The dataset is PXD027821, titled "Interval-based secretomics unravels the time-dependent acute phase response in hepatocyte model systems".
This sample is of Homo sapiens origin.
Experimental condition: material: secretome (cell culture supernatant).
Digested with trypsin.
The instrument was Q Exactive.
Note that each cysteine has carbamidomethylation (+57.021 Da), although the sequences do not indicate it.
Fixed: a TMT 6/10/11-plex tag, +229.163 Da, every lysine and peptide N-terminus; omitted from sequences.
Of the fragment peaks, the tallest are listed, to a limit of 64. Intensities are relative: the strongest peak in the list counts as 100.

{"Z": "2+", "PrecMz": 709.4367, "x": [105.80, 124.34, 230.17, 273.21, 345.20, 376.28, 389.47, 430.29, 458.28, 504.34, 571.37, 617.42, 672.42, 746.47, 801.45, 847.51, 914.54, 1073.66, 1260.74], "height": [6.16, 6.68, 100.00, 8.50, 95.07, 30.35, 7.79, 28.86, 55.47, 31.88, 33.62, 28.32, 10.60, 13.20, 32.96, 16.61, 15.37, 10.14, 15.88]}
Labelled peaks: y1 = 376.28; y2 = 504.34; y3 = 617.42; y4 = 746.47; y5 = 847.51; y7 = 1073.66; b1 = 345.20; b2 = 458.28; b3 = 571.37; b4 = 672.42; b5 = 801.45; b6 = 914.54; a2 = 430.29; intact tag = 230.17
Leading candidate: DLLTELQK
Est. probability: 99%
Alternatives: none close
Mods: only the fixed ones
Chemical formula: C58[13C]8H114N12[15N]2O19
Bonds covered: 7 of 7
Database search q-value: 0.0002
Protein: Kinectin (KTN1, Q86UP2)
Observed mass: 1416.859 Da